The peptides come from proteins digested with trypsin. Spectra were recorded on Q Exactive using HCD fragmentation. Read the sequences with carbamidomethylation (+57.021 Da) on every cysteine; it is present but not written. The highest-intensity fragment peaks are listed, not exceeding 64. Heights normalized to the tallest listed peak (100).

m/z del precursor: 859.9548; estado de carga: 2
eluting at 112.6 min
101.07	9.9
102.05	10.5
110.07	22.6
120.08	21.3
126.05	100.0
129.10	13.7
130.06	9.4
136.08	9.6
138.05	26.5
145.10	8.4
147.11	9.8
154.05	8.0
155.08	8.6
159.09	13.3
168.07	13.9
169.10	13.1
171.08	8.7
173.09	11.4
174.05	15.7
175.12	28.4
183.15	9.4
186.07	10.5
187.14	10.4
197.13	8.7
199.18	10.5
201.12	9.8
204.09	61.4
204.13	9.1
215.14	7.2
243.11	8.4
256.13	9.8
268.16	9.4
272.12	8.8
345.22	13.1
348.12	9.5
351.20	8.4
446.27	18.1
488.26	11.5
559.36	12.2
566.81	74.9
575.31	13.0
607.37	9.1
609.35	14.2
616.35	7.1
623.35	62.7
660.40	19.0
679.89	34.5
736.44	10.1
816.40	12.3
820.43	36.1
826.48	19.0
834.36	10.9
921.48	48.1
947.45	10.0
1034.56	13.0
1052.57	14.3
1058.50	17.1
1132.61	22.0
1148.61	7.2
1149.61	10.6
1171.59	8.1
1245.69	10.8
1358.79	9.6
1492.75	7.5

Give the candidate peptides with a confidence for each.
LLGSEANLTCTLTGLR - 99%

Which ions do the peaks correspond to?
- 921.48: y8+
- 820.43: y7+
- 175.12: y1+
- 660.40: y6+
- 446.27: y4+
- 345.22: y3+
- 1034.56: y9+
- 559.36: y5+
- 199.18: a2+
- 102.05: imm. E
- 1492.75: y14+
- 1148.61: y10+